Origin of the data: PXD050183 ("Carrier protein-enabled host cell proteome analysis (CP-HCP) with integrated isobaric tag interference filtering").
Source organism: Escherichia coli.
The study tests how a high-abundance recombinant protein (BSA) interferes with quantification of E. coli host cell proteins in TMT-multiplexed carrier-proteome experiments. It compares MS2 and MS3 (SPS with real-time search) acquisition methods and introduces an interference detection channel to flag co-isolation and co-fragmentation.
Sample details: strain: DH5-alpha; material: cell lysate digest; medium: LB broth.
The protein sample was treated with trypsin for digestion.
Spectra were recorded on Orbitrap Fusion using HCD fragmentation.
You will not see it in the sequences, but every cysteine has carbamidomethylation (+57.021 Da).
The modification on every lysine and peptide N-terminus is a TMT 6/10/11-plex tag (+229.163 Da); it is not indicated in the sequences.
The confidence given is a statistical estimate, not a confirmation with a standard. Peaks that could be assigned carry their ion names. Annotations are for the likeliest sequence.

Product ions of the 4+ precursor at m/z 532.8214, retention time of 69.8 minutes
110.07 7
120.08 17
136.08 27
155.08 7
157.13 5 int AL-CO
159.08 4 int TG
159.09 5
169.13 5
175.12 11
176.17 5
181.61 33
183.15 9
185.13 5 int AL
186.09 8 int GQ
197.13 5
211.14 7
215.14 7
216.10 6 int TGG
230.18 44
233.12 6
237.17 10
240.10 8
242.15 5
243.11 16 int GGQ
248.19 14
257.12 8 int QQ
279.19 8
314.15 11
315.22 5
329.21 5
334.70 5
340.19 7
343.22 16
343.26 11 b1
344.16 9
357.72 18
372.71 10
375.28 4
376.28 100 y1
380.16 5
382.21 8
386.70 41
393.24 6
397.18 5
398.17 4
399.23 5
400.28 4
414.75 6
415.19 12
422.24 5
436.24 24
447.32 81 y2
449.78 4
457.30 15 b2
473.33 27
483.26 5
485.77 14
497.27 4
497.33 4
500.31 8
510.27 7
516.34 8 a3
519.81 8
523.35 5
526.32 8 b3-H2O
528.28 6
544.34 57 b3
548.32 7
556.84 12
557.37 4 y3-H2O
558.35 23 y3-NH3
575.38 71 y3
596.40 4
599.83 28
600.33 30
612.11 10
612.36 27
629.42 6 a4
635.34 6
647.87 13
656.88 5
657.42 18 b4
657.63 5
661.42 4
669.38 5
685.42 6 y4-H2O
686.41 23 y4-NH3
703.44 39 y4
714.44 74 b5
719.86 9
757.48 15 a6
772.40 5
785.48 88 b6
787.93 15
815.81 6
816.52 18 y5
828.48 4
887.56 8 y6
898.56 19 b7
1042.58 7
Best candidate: INSLGALTGGQALQQAK 0.99
Elemental formula: C87[13C]8H164N24[15N]2O28; Monoisotopic mass: 2127.2417 Da; Precursor mass error: +6.9 ppm; Matched intensity: 50%; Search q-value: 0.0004; Protein match: Isocitrate lyase (aceA, P0A9G6); Species: Escherichia coli; Termini: one end was not made by the enzyme; Residues the ladder does not order: T8-Q11